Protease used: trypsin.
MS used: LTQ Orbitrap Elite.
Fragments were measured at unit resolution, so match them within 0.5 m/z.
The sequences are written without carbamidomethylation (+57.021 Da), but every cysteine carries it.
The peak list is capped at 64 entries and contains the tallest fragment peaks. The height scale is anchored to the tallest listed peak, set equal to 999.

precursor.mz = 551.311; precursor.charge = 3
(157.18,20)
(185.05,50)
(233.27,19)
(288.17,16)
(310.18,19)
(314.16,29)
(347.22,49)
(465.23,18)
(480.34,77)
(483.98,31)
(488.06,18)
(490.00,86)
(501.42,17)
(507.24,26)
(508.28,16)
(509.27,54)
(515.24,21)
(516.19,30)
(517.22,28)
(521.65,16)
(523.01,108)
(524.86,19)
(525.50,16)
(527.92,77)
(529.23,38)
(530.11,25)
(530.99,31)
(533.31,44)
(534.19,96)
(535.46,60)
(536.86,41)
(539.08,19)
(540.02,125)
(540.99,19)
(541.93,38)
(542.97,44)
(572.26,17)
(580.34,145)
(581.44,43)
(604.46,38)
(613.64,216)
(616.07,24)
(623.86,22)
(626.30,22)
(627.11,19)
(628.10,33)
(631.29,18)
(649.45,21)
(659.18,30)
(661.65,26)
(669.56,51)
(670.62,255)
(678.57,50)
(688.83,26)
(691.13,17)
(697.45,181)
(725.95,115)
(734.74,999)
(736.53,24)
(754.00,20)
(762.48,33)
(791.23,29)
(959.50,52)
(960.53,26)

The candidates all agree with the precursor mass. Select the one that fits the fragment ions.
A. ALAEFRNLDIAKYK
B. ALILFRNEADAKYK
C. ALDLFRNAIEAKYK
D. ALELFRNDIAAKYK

Candidate D: ALELFRNDIAAKYK.

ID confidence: 0.99
Peak identities:
- y4, 509.27
- y5, 580.34
- y9++, 540.02
- y10++, 613.64
- y12++, 734.74
- y12+++, 490.00
- b2, 185.05
- b3, 314.16
- b8, 959.50
- b8++, 480.34
- b9++, 536.86
- y5 iso1, 581.44
- b8 iso1, 960.53